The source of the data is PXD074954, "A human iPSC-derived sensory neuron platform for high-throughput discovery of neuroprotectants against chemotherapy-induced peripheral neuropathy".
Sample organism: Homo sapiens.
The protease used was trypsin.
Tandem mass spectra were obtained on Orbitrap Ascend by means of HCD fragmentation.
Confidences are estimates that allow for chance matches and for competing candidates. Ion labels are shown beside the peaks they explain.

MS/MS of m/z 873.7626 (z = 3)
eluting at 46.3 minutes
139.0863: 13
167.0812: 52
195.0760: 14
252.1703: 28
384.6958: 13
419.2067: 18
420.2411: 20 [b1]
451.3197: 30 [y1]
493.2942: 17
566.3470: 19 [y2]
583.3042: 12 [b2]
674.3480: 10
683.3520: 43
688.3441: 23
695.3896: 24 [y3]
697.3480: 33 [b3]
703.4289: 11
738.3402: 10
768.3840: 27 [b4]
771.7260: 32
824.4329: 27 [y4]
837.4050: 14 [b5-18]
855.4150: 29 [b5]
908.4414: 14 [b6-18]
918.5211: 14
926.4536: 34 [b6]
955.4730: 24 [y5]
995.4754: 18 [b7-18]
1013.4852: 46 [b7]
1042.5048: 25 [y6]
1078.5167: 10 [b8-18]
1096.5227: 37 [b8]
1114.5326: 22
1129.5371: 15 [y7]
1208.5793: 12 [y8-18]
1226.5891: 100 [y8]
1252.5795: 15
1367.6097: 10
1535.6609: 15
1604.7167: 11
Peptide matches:
- [TMTpro]-DYNASAST[Dehydrated]ISPPSSMEEDK[TMTpro] (40%)
- [TMTpro]-DYNASASTIS[Dehydrated]PPSSMEEDK[TMTpro] (40%)
- [TMTpro]-DYNASAS[Dehydrated]TISPPSSMEEDK[TMTpro] (5%)
Protein's organism: Homo sapiens
Observed mass: 2618.266 Da